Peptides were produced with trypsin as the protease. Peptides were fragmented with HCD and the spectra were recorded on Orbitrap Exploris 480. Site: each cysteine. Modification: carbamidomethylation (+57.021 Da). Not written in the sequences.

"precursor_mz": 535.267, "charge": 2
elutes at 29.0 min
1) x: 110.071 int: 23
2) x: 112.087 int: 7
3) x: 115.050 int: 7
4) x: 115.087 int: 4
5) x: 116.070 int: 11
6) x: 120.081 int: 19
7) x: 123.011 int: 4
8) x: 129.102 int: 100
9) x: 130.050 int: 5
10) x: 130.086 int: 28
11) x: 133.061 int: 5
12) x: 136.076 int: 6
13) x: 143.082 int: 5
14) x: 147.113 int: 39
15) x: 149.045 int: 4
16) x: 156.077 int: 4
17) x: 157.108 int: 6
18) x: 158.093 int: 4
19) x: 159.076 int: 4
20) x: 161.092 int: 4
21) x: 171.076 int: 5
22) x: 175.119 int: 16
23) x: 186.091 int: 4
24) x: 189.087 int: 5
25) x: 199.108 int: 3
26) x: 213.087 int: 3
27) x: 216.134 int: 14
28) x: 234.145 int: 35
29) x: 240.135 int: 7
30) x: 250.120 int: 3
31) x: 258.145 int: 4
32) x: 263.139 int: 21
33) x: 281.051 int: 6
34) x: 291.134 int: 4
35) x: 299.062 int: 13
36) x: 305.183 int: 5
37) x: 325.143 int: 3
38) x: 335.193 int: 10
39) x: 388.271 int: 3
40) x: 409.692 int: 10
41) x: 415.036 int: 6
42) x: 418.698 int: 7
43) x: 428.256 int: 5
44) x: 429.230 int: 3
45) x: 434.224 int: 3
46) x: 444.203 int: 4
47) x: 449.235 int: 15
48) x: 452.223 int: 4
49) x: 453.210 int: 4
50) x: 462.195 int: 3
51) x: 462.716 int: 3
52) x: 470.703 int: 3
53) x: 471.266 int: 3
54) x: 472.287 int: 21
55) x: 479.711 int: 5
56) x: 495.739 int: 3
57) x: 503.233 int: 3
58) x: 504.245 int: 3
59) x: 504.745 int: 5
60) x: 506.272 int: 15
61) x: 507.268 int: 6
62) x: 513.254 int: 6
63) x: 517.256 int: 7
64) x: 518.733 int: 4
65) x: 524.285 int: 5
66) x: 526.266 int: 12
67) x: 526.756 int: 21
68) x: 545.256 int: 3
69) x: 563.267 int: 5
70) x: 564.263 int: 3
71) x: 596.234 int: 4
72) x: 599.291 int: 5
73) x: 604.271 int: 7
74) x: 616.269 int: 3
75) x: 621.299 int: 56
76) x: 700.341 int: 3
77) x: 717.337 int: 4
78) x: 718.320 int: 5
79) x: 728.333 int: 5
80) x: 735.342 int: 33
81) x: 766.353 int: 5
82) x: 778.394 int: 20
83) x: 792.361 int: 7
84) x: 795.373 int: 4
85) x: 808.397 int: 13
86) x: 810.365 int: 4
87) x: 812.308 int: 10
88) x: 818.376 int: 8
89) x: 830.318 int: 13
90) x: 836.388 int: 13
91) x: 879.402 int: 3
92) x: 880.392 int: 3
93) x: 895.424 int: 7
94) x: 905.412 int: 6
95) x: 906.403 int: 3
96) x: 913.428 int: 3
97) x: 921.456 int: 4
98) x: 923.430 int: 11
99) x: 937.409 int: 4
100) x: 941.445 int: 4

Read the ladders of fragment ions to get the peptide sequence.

The 2+ precursor ion, m/z 535.267, has neutral mass 1068.519 Da.

From a start of water plus a proton (19.018), the y ions read from the C-terminal end:
y1 147.113: +128.095 = K
y2 234.145: +87.032 = S
y3 335.193: +101.048 = T
y4 449.235: +114.042 = N
y5 564.263: +115.028 = perhaps D
y7 766.353: +202.090 = possibly A + M, or T + T (order not shown)
y8 913.428: +147.075 = F
Gap between the last y ion and the whole peptide (MH+): 156.10 = R

b series, N-terminal end first, starting from the mass of a proton (1.007):
b? 506.272: +505.265 = a gap (residues unknown)
b? 621.299: +115.027 = perhaps D
b? 735.342: +114.043 = N
b? 836.388: +101.046 = T
b? 923.430: +87.042 = S
Final b -> MH+ less water: 128.09 = K

These singly charged ions give only part of the sequence: RF<gap 202.090><gap 115.027>NTSK.

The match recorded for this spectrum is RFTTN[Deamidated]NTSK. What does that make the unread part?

- TT: calculated 202.095, observed 202.090
- N[Deamidated]: calculated 115.027, observed 115.027
Peptide mass: 1068.520 Da (calculated).

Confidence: 99%
Peak identities:
mz,ion
129.102,y1-H2O
621.299,b5
147.113,y1
234.145,y2
735.342,b6
130.086,y1-NH3
526.756,p-NH3(2+)
120.081,imm(F)
506.272,b4
449.235,y4
216.134,y2-H2O
808.397,a7
836.388,b7
526.266,p-H2O(2+)
923.430,b8
335.193,y3
409.692,b7-H2O(2+)
818.376,b7-H2O
895.424,y8-H2O
604.271,b5-NH3
112.087,imm(R-NH3)
418.698,b7(2+)
905.412,b8-H2O
171.076,int. TS-H2O
766.353,y7
718.320,b6-NH3
189.087,int. TS
161.092,int. TS-CO
453.210,b8-H2O(2+)
717.337,b6-H2O
564.263,y5
906.403,b8-NH3
913.428,y8